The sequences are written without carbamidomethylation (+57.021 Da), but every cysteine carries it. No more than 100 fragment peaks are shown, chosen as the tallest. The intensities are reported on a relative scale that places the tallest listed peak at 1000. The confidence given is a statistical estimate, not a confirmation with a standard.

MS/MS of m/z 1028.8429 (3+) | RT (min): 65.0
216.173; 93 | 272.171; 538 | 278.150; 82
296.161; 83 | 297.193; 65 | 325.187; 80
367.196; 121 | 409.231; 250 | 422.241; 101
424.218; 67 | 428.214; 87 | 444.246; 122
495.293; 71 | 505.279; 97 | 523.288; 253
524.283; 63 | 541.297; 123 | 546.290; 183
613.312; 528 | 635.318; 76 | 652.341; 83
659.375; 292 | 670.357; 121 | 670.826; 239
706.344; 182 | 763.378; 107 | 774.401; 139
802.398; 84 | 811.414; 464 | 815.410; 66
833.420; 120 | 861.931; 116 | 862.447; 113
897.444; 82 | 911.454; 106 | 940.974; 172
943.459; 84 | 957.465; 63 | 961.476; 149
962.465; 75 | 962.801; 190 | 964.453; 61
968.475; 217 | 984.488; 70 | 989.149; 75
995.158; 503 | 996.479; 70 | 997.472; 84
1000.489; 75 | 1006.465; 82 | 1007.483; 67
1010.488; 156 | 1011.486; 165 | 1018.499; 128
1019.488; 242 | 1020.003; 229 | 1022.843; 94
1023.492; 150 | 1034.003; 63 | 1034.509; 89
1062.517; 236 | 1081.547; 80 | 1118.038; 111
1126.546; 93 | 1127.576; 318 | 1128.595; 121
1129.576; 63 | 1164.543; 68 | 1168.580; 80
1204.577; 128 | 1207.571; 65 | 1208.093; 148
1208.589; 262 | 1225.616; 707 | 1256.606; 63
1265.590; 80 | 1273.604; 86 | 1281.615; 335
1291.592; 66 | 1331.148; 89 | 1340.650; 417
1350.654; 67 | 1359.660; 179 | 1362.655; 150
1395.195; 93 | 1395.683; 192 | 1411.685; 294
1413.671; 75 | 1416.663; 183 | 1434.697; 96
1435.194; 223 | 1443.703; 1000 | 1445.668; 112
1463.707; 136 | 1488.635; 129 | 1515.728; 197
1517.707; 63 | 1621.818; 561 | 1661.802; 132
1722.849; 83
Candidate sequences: {"AENLIYWITEEFSKAQVTTIENAEER": 0.60}
Precursor neutral mass: 3083.507 Da
Annotation: 961.476 -> y8, 1062.517 -> y9, 1722.849 -> y15, 861.931 -> y15++, 428.214 -> b4, 541.297 -> b5, 1362.655 -> b11, 962.465 -> b16++, 943.459 -> y8-H2O, 523.288 -> b5-H2O, 1225.616 -> b21-NH3++, 1022.843 -> prec-H2O+++

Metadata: In terms of species, the sample is from Mus musculus. The sample: strain: C57BL/6; material: jejunum enterocytes. Protease used: trypsin. Ion dissociation was performed by HCD.